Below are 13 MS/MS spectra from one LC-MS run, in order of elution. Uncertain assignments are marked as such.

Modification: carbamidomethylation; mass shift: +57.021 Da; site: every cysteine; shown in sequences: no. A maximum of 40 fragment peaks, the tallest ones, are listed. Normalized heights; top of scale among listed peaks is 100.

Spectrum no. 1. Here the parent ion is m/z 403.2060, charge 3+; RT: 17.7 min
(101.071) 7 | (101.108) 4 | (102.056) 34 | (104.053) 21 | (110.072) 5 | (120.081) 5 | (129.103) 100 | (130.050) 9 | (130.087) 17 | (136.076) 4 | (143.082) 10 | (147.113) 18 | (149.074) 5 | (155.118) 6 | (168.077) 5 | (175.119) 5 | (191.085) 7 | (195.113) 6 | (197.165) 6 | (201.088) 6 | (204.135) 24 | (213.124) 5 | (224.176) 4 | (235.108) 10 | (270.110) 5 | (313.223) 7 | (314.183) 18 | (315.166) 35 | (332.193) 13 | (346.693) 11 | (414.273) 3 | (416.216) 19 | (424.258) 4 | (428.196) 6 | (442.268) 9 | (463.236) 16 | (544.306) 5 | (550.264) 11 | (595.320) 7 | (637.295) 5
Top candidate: KLAEESSMQGK
Reliability: 99%
Peak assignments:
(101.071) 7 immonium Q | (101.108) 4 a1 | (102.056) 34 immonium E | (104.053) 21 immonium M | (110.072) 5 ? | (120.081) 5 ? | (129.103) 100 y1-H2O | (130.050) 9 ? | (130.087) 17 y1-NH3 | (136.076) 4 ? | (143.082) 10 ? | (147.113) 18 y1 | (149.074) 5 ? | (155.118) 6 ? | (168.077) 5 ? | (175.119) 5 ? | (191.085) 7 ? | (195.113) 6 ? | (197.165) 6 ? | (201.088) 6 ? | (204.135) 24 y2 | (213.124) 5 b4-NH3 2+ | (224.176) 4 b2-H2O | (235.108) 10 ? | (270.110) 5 ? | (313.223) 7 b3 | (314.183) 18 y3-H2O | (315.166) 35 y3-NH3 | (332.193) 13 y3 | (346.693) 11 ? | (414.273) 3 a4 | (416.216) 19 ? | (424.258) 4 b4-H2O | (428.196) 6 ? | (442.268) 9 b4 | (463.236) 16 y4 | (544.306) 5 ? | (550.264) 11 y5 | (595.320) 7 ? | (637.295) 5 y6

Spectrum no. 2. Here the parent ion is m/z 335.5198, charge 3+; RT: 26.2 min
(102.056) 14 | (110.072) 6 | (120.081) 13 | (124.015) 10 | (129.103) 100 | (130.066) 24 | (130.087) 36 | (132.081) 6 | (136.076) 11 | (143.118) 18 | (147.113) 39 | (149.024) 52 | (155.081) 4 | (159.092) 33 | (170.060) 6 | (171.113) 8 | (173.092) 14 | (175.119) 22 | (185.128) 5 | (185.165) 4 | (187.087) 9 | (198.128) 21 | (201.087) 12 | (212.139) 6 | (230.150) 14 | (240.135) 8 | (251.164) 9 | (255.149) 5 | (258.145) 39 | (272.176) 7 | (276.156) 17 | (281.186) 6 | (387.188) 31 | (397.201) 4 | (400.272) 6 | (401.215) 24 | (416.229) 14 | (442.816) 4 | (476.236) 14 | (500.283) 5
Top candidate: TKWLAEEK
Reliability: 99%
Peak assignments:
(102.056) 14 immonium E | (110.072) 6 ? | (120.081) 13 ? | (124.015) 10 ? | (129.103) 100 y1-H2O | (130.066) 24 ? | (130.087) 36 y1-NH3 | (132.081) 6 ? | (136.076) 11 ? | (143.118) 18 ? | (147.113) 39 y1 | (149.024) 52 ? | (155.081) 4 ? | (159.092) 33 immonium W | (170.060) 6 ? | (171.113) 8 ? | (173.092) 14 ? | (175.119) 22 ? | (185.128) 5 ? | (185.165) 4 ? | (187.087) 9 ? | (198.128) 21 ? | (201.087) 12 ? | (212.139) 6 b2-H2O | (230.150) 14 b2 | (240.135) 8 ? | (251.164) 9 ? | (255.149) 5 ? | (258.145) 39 y2-H2O | (272.176) 7 ? | (276.156) 17 y2 | (281.186) 6 ? | (387.188) 31 y3-H2O | (397.201) 4 ? | (400.272) 6 ? | (401.215) 24 ? | (416.229) 14 b3 | (442.816) 4 ? | (476.236) 14 y4 | (500.283) 5 ?

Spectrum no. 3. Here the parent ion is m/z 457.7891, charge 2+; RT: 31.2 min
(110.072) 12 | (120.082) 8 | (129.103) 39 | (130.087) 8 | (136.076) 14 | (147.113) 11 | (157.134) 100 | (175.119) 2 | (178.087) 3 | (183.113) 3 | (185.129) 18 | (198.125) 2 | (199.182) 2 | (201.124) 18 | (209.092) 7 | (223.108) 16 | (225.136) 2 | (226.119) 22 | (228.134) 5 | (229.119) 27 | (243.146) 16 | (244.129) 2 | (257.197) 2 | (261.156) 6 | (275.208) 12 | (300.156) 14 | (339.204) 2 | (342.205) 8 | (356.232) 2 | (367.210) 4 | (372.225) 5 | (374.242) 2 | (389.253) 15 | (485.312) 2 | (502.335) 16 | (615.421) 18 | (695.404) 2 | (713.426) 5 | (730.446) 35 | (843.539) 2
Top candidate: ALDLLNKK
Reliability: 99%
Peak assignments:
(110.072) 12 ? | (120.082) 8 ? | (129.103) 39 y1-H2O | (130.087) 8 y1-NH3 | (136.076) 14 ? | (147.113) 11 y1 | (157.134) 100 a2 | (175.119) 2 ? | (178.087) 3 ? | (183.113) 3 ? | (185.129) 18 b2 | (198.125) 2 ? | (199.182) 2 ? | (201.124) 18 internal LD-CO | (209.092) 7 ? | (223.108) 16 ? | (225.136) 2 ? | (226.119) 22 ? | (228.134) 5 internal LN | (229.119) 27 internal LD | (243.146) 16 internal NK | (244.129) 2 ? | (257.197) 2 y2-H2O | (261.156) 6 ? | (275.208) 12 y2 | (300.156) 14 b3 | (339.204) 2 ? | (342.205) 8 internal LDL | (356.232) 2 internal LNK | (367.210) 4 ? | (372.225) 5 y3-NH3 | (374.242) 2 ? | (389.253) 15 y3 | (485.312) 2 y4-NH3 | (502.335) 16 y4 | (615.421) 18 y5 | (695.404) 2 ? | (713.426) 5 y6-NH3 | (730.446) 35 y6 | (843.539) 2 y7

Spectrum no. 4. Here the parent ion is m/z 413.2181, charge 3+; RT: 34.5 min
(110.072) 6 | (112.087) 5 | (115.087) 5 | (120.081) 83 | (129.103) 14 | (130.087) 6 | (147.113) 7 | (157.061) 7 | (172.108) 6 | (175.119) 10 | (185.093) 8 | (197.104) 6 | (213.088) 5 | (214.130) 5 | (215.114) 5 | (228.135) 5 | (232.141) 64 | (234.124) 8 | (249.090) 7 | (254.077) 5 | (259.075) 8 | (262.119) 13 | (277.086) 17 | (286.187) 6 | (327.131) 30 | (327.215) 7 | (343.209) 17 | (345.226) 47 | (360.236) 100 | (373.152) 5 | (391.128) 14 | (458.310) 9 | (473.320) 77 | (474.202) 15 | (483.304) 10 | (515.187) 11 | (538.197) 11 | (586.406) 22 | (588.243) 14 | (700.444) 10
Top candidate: M[Oxidation]ENFNLIGRK
Reliability: 99%
Peak assignments:
(110.072) 6 ? | (112.087) 5 immonium R-NH3 | (115.087) 5 ? | (120.081) 83 immonium F | (129.103) 14 y1-H2O | (130.087) 6 y1-NH3 | (147.113) 7 y1 | (157.061) 7 ? | (172.108) 6 y3-NH3 2+ | (175.119) 10 ? | (185.093) 8 ? | (197.104) 6 ? | (213.088) 5 b2-CH4SO | (214.130) 5 internal GR | (215.114) 5 ? | (228.135) 5 internal NL | (232.141) 64 ? | (234.124) 8 internal NF-CO | (249.090) 7 a2 | (254.077) 5 ? | (259.075) 8 b2-H2O | (262.119) 13 internal NF | (277.086) 17 b2 | (286.187) 6 y2-NH3 | (327.131) 30 b3-CH4SO | (327.215) 7 internal IGR | (343.209) 17 y3-NH3 | (345.226) 47 ? | (360.236) 100 y3 | (373.152) 5 ? | (391.128) 14 b3 | (458.310) 9 ? | (473.320) 77 y4 | (474.202) 15 b4-CH4SO | (483.304) 10 ? | (515.187) 11 ? | (538.197) 11 b4 | (586.406) 22 y5 | (588.243) 14 b5-CH4SO | (700.444) 10 y6

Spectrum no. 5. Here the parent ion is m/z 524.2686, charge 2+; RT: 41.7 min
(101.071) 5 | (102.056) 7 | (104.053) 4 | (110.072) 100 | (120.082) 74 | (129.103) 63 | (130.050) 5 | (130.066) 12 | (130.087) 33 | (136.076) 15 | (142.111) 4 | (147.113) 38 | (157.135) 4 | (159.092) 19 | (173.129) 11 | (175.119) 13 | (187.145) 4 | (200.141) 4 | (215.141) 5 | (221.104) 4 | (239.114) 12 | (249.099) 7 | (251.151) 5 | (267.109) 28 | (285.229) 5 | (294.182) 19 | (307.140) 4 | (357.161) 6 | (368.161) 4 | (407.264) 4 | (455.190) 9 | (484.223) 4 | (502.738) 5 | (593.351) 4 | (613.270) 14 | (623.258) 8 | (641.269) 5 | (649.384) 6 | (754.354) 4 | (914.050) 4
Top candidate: HETSWLFK
Reliability: 99%
Peak assignments:
(101.071) 5 ? | (102.056) 7 immonium E | (104.053) 4 ? | (110.072) 100 immonium H | (120.082) 74 immonium F | (129.103) 63 y1-H2O | (130.050) 5 ? | (130.066) 12 ? | (130.087) 33 y1-NH3 | (136.076) 15 ? | (142.111) 4 ? | (147.113) 38 y1 | (157.135) 4 ? | (159.092) 19 immonium W | (173.129) 11 ? | (175.119) 13 ? | (187.145) 4 ? | (200.141) 4 ? | (215.141) 5 ? | (221.104) 4 ? | (239.114) 12 a2 | (249.099) 7 b2-H2O | (251.151) 5 ? | (267.109) 28 b2 | (285.229) 5 ? | (294.182) 19 y2 | (307.140) 4 ? | (357.161) 6 ? | (368.161) 4 b3 | (407.264) 4 y3 | (455.190) 9 b4 | (484.223) 4 ? | (502.738) 5 ? | (593.351) 4 y4 | (613.270) 14 a5 | (623.258) 8 b5-H2O | (641.269) 5 b5 | (649.384) 6 ? | (754.354) 4 b6 | (914.050) 4 ?

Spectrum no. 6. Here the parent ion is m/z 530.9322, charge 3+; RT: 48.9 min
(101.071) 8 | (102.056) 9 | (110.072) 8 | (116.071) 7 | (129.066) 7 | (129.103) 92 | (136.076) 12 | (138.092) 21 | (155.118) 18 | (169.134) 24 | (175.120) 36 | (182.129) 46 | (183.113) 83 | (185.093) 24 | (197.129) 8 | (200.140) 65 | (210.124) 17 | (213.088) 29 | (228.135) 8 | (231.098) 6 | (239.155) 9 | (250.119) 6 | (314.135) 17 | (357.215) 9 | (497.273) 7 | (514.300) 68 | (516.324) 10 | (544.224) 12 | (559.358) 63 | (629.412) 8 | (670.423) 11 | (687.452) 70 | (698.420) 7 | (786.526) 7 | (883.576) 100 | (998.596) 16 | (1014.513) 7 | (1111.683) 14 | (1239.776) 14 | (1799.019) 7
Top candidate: NYTQDAEAAIPLER
Reliability: 60%
Peak assignments:
(101.071) 8 immonium Q | (102.056) 9 immonium E | (110.072) 8 ? | (116.071) 7 ? | (129.066) 7 ? | (129.103) 92 ? | (136.076) 12 immonium Y | (138.092) 21 ? | (155.118) 18 ? | (169.134) 24 ? | (175.120) 36 y1 | (182.129) 46 ? | (183.113) 83 ? | (185.093) 24 ? | (197.129) 8 ? | (200.140) 65 ? | (210.124) 17 ? | (213.088) 29 ? | (228.135) 8 ? | (231.098) 6 ? | (239.155) 9 ? | (250.119) 6 a2 | (314.135) 17 ? | (357.215) 9 ? | (497.273) 7 y4-NH3 | (514.300) 68 y4 | (516.324) 10 ? | (544.224) 12 ? | (559.358) 63 ? | (629.412) 8 ? | (670.423) 11 ? | (687.452) 70 ? | (698.420) 7 y6 | (786.526) 7 ? | (883.576) 100 ? | (998.596) 16 ? | (1014.513) 7 ? | (1111.683) 14 ? | (1239.776) 14 ? | (1799.019) 7 ?
Looks chimeric with: QVPDTTEIKLDPVKGTLIR/4 at m/z 531.56, with b2 228.135, y5 559.358, y6 687.452, y8 883.576, y9 998.596, y10 1111.683, y11 1239.776, y16 1799.019

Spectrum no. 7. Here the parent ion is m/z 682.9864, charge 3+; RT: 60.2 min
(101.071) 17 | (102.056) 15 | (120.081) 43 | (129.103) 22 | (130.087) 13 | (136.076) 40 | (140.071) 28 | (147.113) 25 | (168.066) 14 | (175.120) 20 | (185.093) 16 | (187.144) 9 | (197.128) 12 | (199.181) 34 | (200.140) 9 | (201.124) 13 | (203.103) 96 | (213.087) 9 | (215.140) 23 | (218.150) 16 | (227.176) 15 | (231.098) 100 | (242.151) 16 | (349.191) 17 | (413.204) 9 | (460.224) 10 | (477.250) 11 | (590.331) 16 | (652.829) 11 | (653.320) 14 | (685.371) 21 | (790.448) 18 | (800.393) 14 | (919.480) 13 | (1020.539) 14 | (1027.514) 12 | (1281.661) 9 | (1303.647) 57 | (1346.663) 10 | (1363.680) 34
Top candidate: ESTDFAANPSNIDFYTVR
Reliability: 60%
Peak assignments:
(101.071) 17 ? | (102.056) 15 a1 | (120.081) 43 immonium F | (129.103) 22 ? | (130.087) 13 ? | (136.076) 40 immonium Y | (140.071) 28 ? | (147.113) 25 ? | (168.066) 14 ? | (175.120) 20 y1 | (185.093) 16 ? | (187.144) 9 ? | (197.128) 12 ? | (199.181) 34 ? | (200.140) 9 ? | (201.124) 13 ? | (203.103) 96 ? | (213.087) 9 ? | (215.140) 23 ? | (218.150) 16 ? | (227.176) 15 ? | (231.098) 100 ? | (242.151) 16 ? | (349.191) 17 ? | (413.204) 9 ? | (460.224) 10 ? | (477.250) 11 ? | (590.331) 16 ? | (652.829) 11 ? | (653.320) 14 ? | (685.371) 21 y5 | (790.448) 18 ? | (800.393) 14 y6 | (919.480) 13 ? | (1020.539) 14 ? | (1027.514) 12 y8 | (1281.661) 9 ? | (1303.647) 57 ? | (1346.663) 10 ? | (1363.680) 34 ?
Looks chimeric with: TELTESLLQMAK/2 at m/z 682.37, with y1 147.113, y2 218.150, b2 231.098, y3 349.191, y4 477.250, y5 590.331, y7 790.448, y9 1020.539

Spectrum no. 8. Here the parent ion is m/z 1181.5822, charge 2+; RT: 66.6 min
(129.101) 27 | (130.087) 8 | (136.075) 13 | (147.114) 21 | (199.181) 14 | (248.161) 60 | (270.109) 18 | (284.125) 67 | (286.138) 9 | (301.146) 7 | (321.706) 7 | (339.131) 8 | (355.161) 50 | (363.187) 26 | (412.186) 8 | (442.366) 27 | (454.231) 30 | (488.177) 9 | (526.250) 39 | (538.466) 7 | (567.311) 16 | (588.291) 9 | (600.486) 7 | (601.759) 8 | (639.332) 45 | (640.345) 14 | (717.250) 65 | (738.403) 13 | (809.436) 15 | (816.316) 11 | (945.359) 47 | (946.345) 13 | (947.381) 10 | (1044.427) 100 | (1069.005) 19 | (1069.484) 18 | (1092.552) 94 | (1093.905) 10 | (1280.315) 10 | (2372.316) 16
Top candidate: LLPDGSMGGDVEVPADAVLYDTK
Reliability: 90%
Peak assignments:
(129.101) 27 y1-H2O | (130.087) 8 y1-NH3 | (136.075) 13 immonium Y | (147.114) 21 y1 | (199.181) 14 a2 | (248.161) 60 y2 | (270.109) 18 internal PDG | (284.125) 67 internal PAD | (286.138) 9 internal DAV | (301.146) 7 ? | (321.706) 7 ? | (339.131) 8 ? | (355.161) 50 internal PADA | (363.187) 26 y3 | (412.186) 8 ? | (442.366) 27 ? | (454.231) 30 internal PADAV | (488.177) 9 ? | (526.250) 39 y4 | (538.466) 7 ? | (567.311) 16 internal PADAVL | (588.291) 9 ? | (600.486) 7 ? | (601.759) 8 ? | (639.332) 45 y5 | (640.345) 14 ? | (717.250) 65 ? | (738.403) 13 y6 | (809.436) 15 y7 | (816.316) 11 ? | (945.359) 47 ? | (946.345) 13 ? | (947.381) 10 ? | (1044.427) 100 ? | (1069.005) 19 ? | (1069.484) 18 ? | (1092.552) 94 y10 | (1093.905) 10 ? | (1280.315) 10 ? | (2372.316) 16 ?

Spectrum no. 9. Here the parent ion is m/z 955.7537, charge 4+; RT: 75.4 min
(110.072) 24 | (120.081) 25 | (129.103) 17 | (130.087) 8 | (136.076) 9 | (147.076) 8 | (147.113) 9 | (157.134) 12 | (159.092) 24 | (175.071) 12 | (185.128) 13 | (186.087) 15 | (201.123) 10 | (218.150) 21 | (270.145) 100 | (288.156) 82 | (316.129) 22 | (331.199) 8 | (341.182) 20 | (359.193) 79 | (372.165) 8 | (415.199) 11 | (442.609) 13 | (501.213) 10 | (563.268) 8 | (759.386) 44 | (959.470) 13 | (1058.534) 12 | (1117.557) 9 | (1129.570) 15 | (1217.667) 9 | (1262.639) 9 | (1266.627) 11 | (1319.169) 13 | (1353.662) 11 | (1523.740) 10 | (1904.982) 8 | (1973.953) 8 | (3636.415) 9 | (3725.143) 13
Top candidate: SSLAIGQWEVILNSSSKNPVSVAVSHAVEAPVSEEAK
Reliability: 90%
Peak assignments:
(110.072) 24 immonium H | (120.081) 25 ? | (129.103) 17 y1-H2O | (130.087) 8 y1-NH3 | (136.076) 9 ? | (147.076) 8 a2 | (147.113) 9 y1 | (157.134) 12 internal LA-CO | (159.092) 24 immonium W | (175.071) 12 b2 | (185.128) 13 internal LA | (186.087) 15 internal GQ | (201.123) 10 y2-NH3 | (218.150) 21 y2 | (270.145) 100 b3-H2O | (288.156) 82 b3 | (316.129) 22 internal WE | (331.199) 8 a4 | (341.182) 20 b4-H2O | (359.193) 79 b4 | (372.165) 8 internal GQW | (415.199) 11 internal WEV | (442.609) 13 ? | (501.213) 10 internal GQWE | (563.268) 8 y5 | (759.386) 44 y7 | (959.470) 13 y9 | (1058.534) 12 y10 | (1117.557) 9 ? | (1129.570) 15 y11 | (1217.667) 9 ? | (1262.639) 9 ? | (1266.627) 11 y12 | (1319.169) 13 ? | (1353.662) 11 y13 | (1523.740) 10 ? | (1904.982) 8 ? | (1973.953) 8 ? | (3636.415) 9 ? | (3725.143) 13 ?

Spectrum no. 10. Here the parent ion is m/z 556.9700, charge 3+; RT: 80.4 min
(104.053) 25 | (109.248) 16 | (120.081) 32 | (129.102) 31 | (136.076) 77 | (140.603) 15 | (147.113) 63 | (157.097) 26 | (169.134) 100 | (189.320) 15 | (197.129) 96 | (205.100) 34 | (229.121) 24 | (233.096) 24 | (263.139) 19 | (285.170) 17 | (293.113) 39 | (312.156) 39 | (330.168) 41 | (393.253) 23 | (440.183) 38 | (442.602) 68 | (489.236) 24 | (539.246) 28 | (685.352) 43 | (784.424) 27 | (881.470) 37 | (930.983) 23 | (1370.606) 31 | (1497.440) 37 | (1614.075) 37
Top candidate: TMLDTLIPVYEFVK
Reliability: 90%
Peak assignments:
(104.053) 25 immonium M | (109.248) 16 ? | (120.081) 32 immonium F | (129.102) 31 y1-H2O | (136.076) 77 immonium Y | (140.603) 15 ? | (147.113) 63 y1 | (157.097) 26 ? | (169.134) 100 ? | (189.320) 15 ? | (197.129) 96 y3 2+ | (205.100) 34 a2 | (229.121) 24 ? | (233.096) 24 b2 | (263.139) 19 internal VY | (285.170) 17 ? | (293.113) 39 internal YE | (312.156) 39 internal LDT-H2O | (330.168) 41 internal LDT | (393.253) 23 y3 | (440.183) 38 internal YEF | (442.602) 68 ? | (489.236) 24 internal PVYE | (539.246) 28 ? | (685.352) 43 y5 | (784.424) 27 y6 | (881.470) 37 y7 | (930.983) 23 ? | (1370.606) 31 ? | (1497.440) 37 ? | (1614.075) 37 ?

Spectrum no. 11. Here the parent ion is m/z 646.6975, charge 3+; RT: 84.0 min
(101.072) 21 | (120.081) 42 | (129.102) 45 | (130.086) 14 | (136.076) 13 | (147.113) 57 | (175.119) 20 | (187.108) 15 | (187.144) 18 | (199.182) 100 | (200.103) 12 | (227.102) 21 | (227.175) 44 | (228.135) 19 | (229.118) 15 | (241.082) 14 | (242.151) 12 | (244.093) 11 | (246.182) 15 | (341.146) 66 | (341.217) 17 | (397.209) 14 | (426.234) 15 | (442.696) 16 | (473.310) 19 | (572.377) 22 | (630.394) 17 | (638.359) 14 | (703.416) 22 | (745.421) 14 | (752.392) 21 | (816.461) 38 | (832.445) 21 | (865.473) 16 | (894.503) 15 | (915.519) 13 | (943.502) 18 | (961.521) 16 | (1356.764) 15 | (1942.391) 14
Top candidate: LINAPENILQEMVGGLVK
Reliability: 99%
Peak assignments:
(101.072) 21 immonium Q | (120.081) 42 ? | (129.102) 45 y1-H2O | (130.086) 14 y1-NH3 | (136.076) 13 ? | (147.113) 57 y1 | (175.119) 20 ? | (187.108) 15 ? | (187.144) 18 ? | (199.182) 100 a2 | (200.103) 12 ? | (227.102) 21 internal PE | (227.175) 44 b2 | (228.135) 19 internal IN | (229.118) 15 ? | (241.082) 14 ? | (242.151) 12 internal LQ | (244.093) 11 internal EN | (246.182) 15 y2 | (341.146) 66 internal PEN | (341.217) 17 b3 | (397.209) 14 ? | (426.234) 15 ? | (442.696) 16 ? | (473.310) 19 y5 | (572.377) 22 y6 | (630.394) 17 ? | (638.359) 14 b6 | (703.416) 22 y7 | (745.421) 14 ? | (752.392) 21 b7 | (816.461) 38 ? | (832.445) 21 y8 | (865.473) 16 b8 | (894.503) 15 ? | (915.519) 13 ? | (943.502) 18 y9-NH3 | (961.521) 16 b9-NH3 | (1356.764) 15 ? | (1942.391) 14 ?

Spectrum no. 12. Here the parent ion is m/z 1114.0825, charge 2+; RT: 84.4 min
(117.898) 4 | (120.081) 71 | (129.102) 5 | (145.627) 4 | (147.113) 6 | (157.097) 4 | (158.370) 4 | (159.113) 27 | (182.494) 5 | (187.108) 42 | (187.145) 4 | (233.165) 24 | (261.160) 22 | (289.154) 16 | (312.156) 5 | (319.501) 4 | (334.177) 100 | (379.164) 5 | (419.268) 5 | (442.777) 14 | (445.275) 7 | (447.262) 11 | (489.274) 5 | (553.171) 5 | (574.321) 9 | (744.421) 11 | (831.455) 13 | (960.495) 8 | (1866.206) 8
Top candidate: SVFLIDTYNTLESGIENAIK
Reliability: 90%
Peak assignments:
(117.898) 4 ? | (120.081) 71 immonium F | (129.102) 5 y1-H2O | (145.627) 4 ? | (147.113) 6 y1 | (157.097) 4 ? | (158.370) 4 ? | (159.113) 27 a2 | (182.494) 5 ? | (187.108) 42 b2 | (187.145) 4 ? | (233.165) 24 internal FL-CO | (261.160) 22 internal FL | (289.154) 16 ? | (312.156) 5 ? | (319.501) 4 ? | (334.177) 100 b3 | (379.164) 5 internal TYN | (419.268) 5 a4 | (442.777) 14 ? | (445.275) 7 y4 | (447.262) 11 b4 | (489.274) 5 internal FLID | (553.171) 5 ? | (574.321) 9 y5 | (744.421) 11 y7 | (831.455) 13 y8 | (960.495) 8 y9 | (1866.206) 8 ?

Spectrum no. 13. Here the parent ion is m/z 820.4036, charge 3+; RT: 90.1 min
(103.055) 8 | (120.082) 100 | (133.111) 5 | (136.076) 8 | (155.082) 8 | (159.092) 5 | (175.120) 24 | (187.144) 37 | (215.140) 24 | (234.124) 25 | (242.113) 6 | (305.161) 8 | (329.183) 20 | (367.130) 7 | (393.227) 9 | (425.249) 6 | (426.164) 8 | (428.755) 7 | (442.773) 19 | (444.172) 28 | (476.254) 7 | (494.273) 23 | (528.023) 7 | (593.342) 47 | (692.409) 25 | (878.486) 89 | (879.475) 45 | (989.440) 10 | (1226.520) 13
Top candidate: TINFWDTPGSSDFIGEVVTAFR
Reliability: 90%
Peak assignments:
(103.055) 8 ? | (120.082) 100 immonium F | (133.111) 5 ? | (136.076) 8 ? | (155.082) 8 internal PG | (159.092) 5 immonium W | (175.120) 24 y1 | (187.144) 37 a2 | (215.140) 24 b2 | (234.124) 25 ? | (242.113) 6 internal PGS | (305.161) 8 y2-NH3 | (329.183) 20 b3 | (367.130) 7 ? | (393.227) 9 y3 | (425.249) 6 ? | (426.164) 8 ? | (428.755) 7 ? | (442.773) 19 ? | (444.172) 28 internal PGSSD | (476.254) 7 b4 | (494.273) 23 y4 | (528.023) 7 ? | (593.342) 47 y5 | (692.409) 25 y6 | (878.486) 89 ? | (879.475) 45 ? | (989.440) 10 ? | (1226.520) 13 ?

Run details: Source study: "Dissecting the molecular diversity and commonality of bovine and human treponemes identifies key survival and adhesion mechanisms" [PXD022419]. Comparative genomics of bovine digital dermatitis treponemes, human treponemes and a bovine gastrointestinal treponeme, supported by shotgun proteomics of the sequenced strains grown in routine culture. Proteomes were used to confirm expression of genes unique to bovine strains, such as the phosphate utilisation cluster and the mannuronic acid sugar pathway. Sample details: material: cell pellet. Enzyme used for proteolysis: trypsin. Measured on Q Exactive.